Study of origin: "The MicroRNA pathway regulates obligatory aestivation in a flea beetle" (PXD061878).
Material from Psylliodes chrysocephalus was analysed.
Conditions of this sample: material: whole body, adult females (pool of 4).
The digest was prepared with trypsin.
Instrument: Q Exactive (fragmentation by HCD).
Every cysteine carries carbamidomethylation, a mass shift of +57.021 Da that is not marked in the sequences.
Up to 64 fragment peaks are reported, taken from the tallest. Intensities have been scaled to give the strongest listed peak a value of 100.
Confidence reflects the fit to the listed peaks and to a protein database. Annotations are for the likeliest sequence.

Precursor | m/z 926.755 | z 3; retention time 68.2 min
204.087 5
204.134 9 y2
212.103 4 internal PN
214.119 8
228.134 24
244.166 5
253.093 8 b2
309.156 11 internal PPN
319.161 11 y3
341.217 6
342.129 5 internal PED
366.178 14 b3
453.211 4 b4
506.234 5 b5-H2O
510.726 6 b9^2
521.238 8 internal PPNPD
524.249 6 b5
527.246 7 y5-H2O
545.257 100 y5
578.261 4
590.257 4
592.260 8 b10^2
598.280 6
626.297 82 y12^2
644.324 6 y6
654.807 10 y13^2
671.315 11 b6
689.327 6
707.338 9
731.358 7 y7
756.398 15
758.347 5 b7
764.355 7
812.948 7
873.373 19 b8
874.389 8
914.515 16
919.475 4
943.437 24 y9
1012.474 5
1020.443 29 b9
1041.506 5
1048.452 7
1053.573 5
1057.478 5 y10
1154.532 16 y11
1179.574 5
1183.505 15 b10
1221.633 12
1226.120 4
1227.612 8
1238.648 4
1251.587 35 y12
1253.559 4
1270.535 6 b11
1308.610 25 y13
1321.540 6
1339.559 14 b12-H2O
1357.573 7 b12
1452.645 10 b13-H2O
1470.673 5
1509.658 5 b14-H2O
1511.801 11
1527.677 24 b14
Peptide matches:
1. DHLSAFSDFYSSLGPPNPDSVPEDGK	near certain, 99%
Mods: none
Molecular formula: C123H176N30O44
Calculated mass: 2777.2457 Da
Explained intensity: 72%
Cleavages seen: 21 of 25
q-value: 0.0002
Species: Psylliodes chrysocephalus
Neutral mass: 2777.243 Da
Order not shown by the fragments: D1-H2, P18-D19, P22-E23, G25-K26